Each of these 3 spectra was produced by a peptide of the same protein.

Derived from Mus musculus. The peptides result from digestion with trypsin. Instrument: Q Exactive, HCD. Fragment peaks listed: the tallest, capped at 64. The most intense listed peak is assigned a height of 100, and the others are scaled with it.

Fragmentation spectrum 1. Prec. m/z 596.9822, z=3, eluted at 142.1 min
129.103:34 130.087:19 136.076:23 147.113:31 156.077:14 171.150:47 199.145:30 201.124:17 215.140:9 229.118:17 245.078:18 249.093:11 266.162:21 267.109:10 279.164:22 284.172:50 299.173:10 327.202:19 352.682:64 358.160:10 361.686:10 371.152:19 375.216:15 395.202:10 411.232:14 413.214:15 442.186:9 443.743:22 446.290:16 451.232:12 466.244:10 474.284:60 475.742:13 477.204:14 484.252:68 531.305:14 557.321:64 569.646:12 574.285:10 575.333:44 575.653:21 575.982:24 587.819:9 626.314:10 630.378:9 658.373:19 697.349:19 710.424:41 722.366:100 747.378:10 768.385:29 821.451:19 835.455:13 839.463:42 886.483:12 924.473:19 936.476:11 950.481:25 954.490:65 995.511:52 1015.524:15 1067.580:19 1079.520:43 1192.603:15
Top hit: RAFVTM[Oxidation]LDELLAEHK
Estimated confidence: very high, 99%
Fragment assignments:
129.10 → y1-18
130.09 → y1-17
147.11 → y1
201.12 → int. VT
229.12 → int. LD
245.08 → int. DE
249.09 → int. TM[Oxidation]
266.16 → y2-18
267.11 → int. EH
279.16 → b5-18^2
284.17 → y2
299.17 → y5^2
352.68 → b6-18^2
358.16 → int. LDE
361.69 → b6^2
375.22 → b3
395.20 → y3-18
411.23 → y7-18^2
413.21 → y3
446.29 → a4
451.23 → int. LAEH
466.24 → y4-18
474.28 → b4
475.74 → b8^2
477.20 → int. TM[Oxidation]LD
484.25 → y4
557.32 → b5-18
575.33 → b5
575.65 → p-64^3
575.98 → p-64^3 M+1
658.37 → b6-64
710.42 → y6
722.37 → b6
821.45 → y7-18
835.46 → b7
839.46 → y7
886.48 → b8-64
936.48 → y8-18
950.48 → b8
954.49 → y8
1015.52 → b9-64
1067.58 → y9
1079.52 → b9
1192.60 → b10

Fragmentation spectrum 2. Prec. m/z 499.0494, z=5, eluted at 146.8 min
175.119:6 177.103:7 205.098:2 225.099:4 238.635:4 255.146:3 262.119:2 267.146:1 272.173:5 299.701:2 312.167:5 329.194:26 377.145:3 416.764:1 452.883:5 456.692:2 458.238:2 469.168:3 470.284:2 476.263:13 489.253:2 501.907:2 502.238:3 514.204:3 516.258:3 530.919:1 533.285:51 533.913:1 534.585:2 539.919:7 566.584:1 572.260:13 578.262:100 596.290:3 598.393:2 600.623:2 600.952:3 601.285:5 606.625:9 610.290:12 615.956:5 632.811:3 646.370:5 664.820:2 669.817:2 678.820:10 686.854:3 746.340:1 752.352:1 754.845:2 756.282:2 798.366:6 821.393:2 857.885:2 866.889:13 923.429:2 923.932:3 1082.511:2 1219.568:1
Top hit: HSEDTADRPPLHFNDLLGFGPR
Estimated confidence: very high, 99%
Fragment assignments:
175.12 → y1
177.10 → int. GF-28
205.10 → int. GF
225.10 → b2
238.64 → y4^2
255.15 → y2-17
262.12 → int. FN
267.15 → y5^2
272.17 → y2
312.17 → y3-17
329.19 → y3
377.15 → int. FND
452.88 → b12^3
456.69 → b8^2
469.17 → b4
476.26 → y4
501.91 → b13^3
502.24 → b13^3 M+1
514.20 → int. HFND
516.26 → y5-17
533.29 → y5
539.92 → b14^3
578.26 → b15^3
601.29 → b11-18^2
610.29 → b11^2
615.96 → b16^3
646.37 → y6
669.82 → b12-18^2
678.82 → b12^2
752.35 → b13^2
756.28 → b7
857.89 → b15-18^2
866.89 → b15^2
923.43 → b16^2
923.93 → b16^2 M+1
1219.57 → b11

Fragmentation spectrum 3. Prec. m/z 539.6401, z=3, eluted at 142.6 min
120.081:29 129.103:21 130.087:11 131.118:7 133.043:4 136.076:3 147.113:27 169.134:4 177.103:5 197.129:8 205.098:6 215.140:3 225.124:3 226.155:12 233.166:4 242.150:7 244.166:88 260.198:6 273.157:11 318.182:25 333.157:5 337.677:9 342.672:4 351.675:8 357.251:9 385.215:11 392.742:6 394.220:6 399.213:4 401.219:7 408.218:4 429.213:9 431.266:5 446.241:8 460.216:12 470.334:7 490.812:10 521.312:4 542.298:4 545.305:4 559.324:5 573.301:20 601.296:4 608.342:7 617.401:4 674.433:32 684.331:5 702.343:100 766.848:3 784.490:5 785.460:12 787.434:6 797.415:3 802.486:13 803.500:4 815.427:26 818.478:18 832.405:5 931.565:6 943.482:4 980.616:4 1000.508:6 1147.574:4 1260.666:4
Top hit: TSRDIELQGFLIPK
Estimated confidence: very high, 99%
Fragment assignments:
120.08 → Imm-F
129.10 → y1-18
130.09 → y1-17
147.11 → y1
177.10 → int. GF-28
205.10 → int. GF
226.16 → y2-18
242.15 → int. LQ
244.17 → y2
318.18 → int. GFL
333.16 → int. QGF
342.67 → b6-18^2
351.68 → b6^2
357.25 → y3
399.21 → b7-18^2
408.22 → b7^2
431.27 → int. GFLI
446.24 → int. LQGF
460.22 → b4
470.33 → y4
545.31 → a5
573.30 → b5
617.40 → y5
684.33 → b6-18
702.34 → b6
785.46 → y7-17
787.43 → a7
797.42 → b7-18
802.49 → y7
815.43 → b7
943.48 → b8
1000.51 → b9
1147.57 → b10
1260.67 → b11

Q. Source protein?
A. Cytochrome P450 (Cyp2d22, Q9JKY7).

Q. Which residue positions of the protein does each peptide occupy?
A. HSEDTADRPPLHFNDLLGFGPR (97-118), RAFVTMLDELLAEHK (248-262), TSRDIELQGFLIPK (381-394).

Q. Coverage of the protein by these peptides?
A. Residue count: 51 covered of 500 total (10%).